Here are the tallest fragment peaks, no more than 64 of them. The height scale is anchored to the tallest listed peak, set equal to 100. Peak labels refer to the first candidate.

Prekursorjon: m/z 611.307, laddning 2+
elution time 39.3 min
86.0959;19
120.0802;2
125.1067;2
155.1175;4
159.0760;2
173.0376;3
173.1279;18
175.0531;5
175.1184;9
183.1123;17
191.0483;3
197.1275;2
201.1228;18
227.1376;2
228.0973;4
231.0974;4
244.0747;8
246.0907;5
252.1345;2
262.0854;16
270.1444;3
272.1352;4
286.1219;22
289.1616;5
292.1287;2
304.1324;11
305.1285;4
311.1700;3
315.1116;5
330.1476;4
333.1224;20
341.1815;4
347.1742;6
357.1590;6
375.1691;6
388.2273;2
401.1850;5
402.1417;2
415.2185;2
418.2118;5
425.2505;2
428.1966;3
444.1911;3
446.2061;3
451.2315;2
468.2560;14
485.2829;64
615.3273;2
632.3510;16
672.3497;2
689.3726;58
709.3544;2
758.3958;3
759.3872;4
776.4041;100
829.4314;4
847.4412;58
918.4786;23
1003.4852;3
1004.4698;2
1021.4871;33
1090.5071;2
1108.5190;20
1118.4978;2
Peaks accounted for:
| m/z | ion |
|---|---|
| 86.0959 | immonium L/I |
| 159.0760 | internal AS |
| 175.1184 | y1 |
| 183.1123 | b2-CH4SO |
| 272.1352 | y2-NH3 |
| 289.1616 | y2 |
| 311.1700 | b3-CH4SO |
| 347.1742 | a3 |
| 357.1590 | b3-H2O |
| 375.1691 | b3 |
| 415.2185 | y7-H2O++ |
| 418.2118 | a4 |
| 428.1966 | b4-H2O |
| 446.2061 | b4 |
| 485.2829 | y4-H2O |
| 672.3497 | y5-NH3 |
| 689.3726 | y5 |
| 758.3958 | y6-H2O |
| 776.4041 | y6 |
| 829.4314 | y7-H2O |
| 847.4412 | y7 |
Rank 1: M(+15.99)VQASWTLNR
Match probability: 75%

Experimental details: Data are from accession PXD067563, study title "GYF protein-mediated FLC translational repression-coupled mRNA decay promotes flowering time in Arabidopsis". Sample source (organism): Arabidopsis thaliana. Experimental condition: material: seedlings; time: 1 week old; genotype: wild type; treatment: GFP-Trap pull-down; extract: GFP-Trap immunoprecipitate, on-bead digest. Protease: trypsin. Fragmentation was carried out by HCD, with Orbitrap Eclipse as the instrument.